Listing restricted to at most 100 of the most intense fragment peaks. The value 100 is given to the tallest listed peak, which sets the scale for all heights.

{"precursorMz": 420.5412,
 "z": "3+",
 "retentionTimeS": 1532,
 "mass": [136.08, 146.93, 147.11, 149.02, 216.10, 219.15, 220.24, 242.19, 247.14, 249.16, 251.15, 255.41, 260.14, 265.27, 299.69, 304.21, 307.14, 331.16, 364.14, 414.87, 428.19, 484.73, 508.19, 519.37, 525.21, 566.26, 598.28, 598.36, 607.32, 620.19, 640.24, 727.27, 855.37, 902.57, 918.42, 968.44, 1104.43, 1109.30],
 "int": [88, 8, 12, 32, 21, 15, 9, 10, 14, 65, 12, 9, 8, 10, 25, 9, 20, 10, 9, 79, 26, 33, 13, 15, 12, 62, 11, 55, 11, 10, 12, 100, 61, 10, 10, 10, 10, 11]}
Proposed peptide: KYLKSDW[Dioxidation]C[Carbamidomethyl]K (probable)
Precursor error: +0.1 ppm
Share of listed intensity explained: 58%
Protein match: Gremlin-2 (Grem2, O88273)
Position in protein: 66-74
What each peak is: y1 = 147.11, y2 = 307.14, y3 = 525.21, y4 = 640.24, y5 = 727.27, y5^2+ = 364.14, y6 = 855.37, y6^2+ = 428.19, y7^2+ = 484.73, y8^2+ = 566.26, y3-NH3 = 508.19, precursor-NH3^3+ = 414.87, int LK = 242.19, int KSD = 331.16, Imm-Y = 136.08

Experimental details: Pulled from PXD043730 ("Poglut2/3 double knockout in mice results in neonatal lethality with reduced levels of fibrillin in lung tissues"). The sample originates from Mus musculus. The protein sample was treated with trypsin for digestion. Spectra were acquired by HCD fragmentation; the instrument was Q Exactive.